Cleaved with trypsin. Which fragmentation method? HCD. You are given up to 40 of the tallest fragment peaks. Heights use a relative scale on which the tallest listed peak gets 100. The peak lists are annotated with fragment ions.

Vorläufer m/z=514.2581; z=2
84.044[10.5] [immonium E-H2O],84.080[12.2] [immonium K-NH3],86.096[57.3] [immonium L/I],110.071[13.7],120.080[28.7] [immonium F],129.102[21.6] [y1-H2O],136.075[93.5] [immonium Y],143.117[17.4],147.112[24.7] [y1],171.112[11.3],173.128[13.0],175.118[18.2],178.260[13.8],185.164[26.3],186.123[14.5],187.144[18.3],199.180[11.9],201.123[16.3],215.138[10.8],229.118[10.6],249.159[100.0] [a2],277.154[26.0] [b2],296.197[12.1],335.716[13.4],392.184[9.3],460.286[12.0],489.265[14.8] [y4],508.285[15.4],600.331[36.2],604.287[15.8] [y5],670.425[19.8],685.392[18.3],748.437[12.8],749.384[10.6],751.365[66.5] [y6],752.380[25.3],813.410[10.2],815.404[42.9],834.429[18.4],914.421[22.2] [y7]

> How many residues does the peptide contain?
8 residues long.

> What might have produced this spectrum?
- LYFDVNEK	99%